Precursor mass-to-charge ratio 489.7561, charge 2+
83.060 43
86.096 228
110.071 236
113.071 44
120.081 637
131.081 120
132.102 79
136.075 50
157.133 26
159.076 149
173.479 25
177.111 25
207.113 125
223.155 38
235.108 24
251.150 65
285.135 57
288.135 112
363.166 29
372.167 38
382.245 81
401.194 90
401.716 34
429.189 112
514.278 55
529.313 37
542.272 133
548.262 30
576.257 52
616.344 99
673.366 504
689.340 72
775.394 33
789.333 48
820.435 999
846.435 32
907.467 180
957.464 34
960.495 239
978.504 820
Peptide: ASFGSFHLI (prob. 99%)
Mods: none
Elemental formula: C47H67N11O12
Precursor mass error: +0.6 ppm
Matched intensity: 82%
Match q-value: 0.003
Precursor neutral mass: 977.498 Da
Stretches of unproven order: H7-L8
Ion assignments:
132.102  y1
382.245  y3
529.313  y4
616.344  y5
673.366  y6
820.435  y7
907.467  y8
159.076  b2
363.166  b4
401.716  y7-H2O^2
288.135  b3-H2O
131.081  a2
978.504  p
207.113  int SF-CO
223.155  int HL-CO
235.108  int SF
251.150  int HL
285.135  int FH
372.167  int SFH
429.189  int GSFH
86.096  immonium L/I
110.071  immonium H
120.081  immonium F

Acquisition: The biological source of the sample is Homo sapiens. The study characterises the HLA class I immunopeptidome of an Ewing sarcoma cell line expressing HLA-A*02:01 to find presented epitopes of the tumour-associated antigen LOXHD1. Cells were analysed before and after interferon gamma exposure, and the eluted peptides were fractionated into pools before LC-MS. Sample details: run type: fraction series; strain: SK-N-MC expressing HLA-A*02:01; material: cells; health: Ewing sarcoma; treatment: untreated; extract: HLA class I peptides (bb7.2 immunoprecipitation); fraction: 3. These are peptides measured without any protease digest. Measurements were performed with Orbitrap Fusion as the instrument.